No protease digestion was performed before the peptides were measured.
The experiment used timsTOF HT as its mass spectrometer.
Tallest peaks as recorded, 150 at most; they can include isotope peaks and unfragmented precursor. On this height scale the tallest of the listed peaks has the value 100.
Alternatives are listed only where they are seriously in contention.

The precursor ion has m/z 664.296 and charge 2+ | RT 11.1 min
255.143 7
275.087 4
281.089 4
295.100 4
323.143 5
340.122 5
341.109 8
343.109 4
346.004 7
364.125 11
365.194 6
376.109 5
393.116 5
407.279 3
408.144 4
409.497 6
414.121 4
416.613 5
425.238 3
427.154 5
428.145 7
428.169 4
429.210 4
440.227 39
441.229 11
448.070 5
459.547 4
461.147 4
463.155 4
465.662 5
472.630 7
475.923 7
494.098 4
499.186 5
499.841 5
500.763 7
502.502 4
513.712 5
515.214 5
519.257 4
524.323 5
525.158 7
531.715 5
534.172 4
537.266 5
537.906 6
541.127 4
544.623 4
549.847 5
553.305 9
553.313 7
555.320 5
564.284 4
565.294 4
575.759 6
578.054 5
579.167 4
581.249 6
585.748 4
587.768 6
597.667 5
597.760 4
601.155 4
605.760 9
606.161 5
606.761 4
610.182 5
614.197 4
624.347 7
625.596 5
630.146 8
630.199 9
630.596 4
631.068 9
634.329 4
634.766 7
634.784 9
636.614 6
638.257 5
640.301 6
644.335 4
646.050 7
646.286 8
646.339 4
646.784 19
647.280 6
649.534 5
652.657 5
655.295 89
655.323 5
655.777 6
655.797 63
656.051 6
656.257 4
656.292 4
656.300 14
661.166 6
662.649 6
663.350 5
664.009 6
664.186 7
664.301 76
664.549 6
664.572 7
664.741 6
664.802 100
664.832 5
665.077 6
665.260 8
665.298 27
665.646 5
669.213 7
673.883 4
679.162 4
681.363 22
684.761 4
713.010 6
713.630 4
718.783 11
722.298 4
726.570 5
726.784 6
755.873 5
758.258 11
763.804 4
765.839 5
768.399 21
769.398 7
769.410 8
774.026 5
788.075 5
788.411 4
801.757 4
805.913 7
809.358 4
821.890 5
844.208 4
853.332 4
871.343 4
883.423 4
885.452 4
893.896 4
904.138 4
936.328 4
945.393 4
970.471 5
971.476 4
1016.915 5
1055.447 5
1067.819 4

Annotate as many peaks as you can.
255.14  y2
340.12  b4-H2O
341.11  b4-NH3
365.19  y3-H2O
427.15  b5-H2O
428.15  b5-NH3
440.23  y4
441.23  y4 iso1
553.31  y5
605.76  b13++
624.35  y6
630.20  b7-NH3
655.30  precursor-H2O++
655.78  precursor-NH3++
655.80  precursor-H2O++ iso1
664.30  precursor++
681.36  y7
758.26  b9-NH3
768.40  y8
769.40  y8 iso1
769.41  y8 iso1
871.34  b10-NH3
883.42  y9
945.39  b11
970.47  y10
971.48  y10 iso1
1055.45  b12-H2O

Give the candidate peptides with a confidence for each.
QGGDSDSGALGQHV [0.99]

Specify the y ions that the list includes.
y2, y4, y5, y6, y7, y8, y9 and y10.